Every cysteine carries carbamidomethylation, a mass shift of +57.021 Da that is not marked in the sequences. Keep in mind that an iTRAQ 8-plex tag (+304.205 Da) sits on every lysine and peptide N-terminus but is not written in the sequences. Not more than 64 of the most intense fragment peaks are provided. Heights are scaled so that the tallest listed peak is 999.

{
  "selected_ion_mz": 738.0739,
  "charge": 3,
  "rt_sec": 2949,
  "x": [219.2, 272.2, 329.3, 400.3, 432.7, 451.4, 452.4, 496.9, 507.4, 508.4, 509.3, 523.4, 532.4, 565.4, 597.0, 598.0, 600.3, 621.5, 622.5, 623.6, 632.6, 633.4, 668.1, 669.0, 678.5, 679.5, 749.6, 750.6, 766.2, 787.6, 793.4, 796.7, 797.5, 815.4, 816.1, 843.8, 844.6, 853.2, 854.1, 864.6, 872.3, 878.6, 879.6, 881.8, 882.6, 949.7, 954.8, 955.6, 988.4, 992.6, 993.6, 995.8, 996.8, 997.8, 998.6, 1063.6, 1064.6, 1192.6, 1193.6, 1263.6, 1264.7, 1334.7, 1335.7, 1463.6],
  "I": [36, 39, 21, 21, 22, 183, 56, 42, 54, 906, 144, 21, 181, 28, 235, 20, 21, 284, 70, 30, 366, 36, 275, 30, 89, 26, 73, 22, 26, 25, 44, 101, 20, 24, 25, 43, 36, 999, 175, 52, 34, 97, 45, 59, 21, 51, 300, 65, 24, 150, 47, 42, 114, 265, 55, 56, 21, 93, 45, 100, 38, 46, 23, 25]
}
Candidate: M(+15.99)LIDAQAEAAEQLGK
Confidence: 99%
Alternative assignments: none
Modifications: oxidation on M1
Elemental formula: C81[13C]14H162N24[15N]2O31S
Calculated mass: 2211.2030 Da
Error: -1.4 ppm
Bonds covered: 13 of 14
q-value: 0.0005
Order not fixed by the main ion series: M1-L2
Labelled peaks:
451.4 → y1
508.4 → y2
509.3 → y2 13C
523.4 → b7-H2O^2+
532.4 → b7^2+
565.4 → b2
597.0 → b8^2+
621.5 → y3
622.5 → y3 13C
632.6 → b9^2+
668.1 → b10^2+
678.5 → b3
679.5 → b3 13C
749.6 → y4
750.6 → y4 13C
787.6 → b12-H2O^2+
793.4 → b4
796.7 → b12^2+
853.2 → b13^2+
864.6 → b5
878.6 → y5
879.6 → y5 13C
949.7 → y6
992.6 → b6
993.6 → b6 13C
1063.6 → b7
1064.6 → b7 13C
1192.6 → b8
1193.6 → b8 13C
1263.6 → b9
1264.7 → b9 13C
1334.7 → b10
1335.7 → b10 13C

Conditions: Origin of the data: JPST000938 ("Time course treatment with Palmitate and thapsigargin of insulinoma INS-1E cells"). Sample organism: Rattus rattus. The sample: material: INS-1E insulinoma cells; strain: INS-1E. Proteins were digested with trypsin. Tandem mass spectra were obtained on LTQ Orbitrap Velos by means of CID fragmentation. Fragment masses are of low resolution, good to about 0.5 m/z.